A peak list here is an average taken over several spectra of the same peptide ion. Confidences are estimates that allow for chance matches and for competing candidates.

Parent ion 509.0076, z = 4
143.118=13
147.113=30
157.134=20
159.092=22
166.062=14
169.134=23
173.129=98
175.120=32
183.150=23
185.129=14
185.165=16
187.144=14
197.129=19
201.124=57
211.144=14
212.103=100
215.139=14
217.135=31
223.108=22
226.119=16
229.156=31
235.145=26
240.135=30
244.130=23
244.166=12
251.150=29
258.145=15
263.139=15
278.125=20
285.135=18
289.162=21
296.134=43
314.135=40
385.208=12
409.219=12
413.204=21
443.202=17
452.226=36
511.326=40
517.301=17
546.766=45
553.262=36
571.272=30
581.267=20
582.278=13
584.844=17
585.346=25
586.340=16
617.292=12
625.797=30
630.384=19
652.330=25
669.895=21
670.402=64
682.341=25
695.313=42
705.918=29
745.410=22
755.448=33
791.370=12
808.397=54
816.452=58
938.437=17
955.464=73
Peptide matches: {"EKPTDVLSAHFINEYNR": 0.99}
Modified residues: none
Chemical formula: C90H137N25O29
Calculated monoisotopic mass: 2032.0014 Da
Cleavages seen: 13 of 16
Peaks accounted for: 175.120 y1 | 289.162 y2 | 452.226 y3 | 581.267 y4 | 695.313 y5 | 808.397 y6 | 955.464 y7 | 546.766 y8++ | 582.278 y9++ | 625.797 y10++ | 682.341 y11++ | 258.145 b2 | 571.272 b5 | 938.437 y7-NH3 | 617.292 y10-NH3++ | 240.135 b2-H2O | 553.262 b5-H2O | 652.330 b6-H2O | 278.125 SAH-H2O internal | 296.134 SAH internal | 314.135 PTD internal | 409.219 LSAH internal | 413.204 PTDV internal | 443.202 SAHF internal

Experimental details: The sample was obtained from Escherichia coli. For these spectra the fragmentation method was HCD.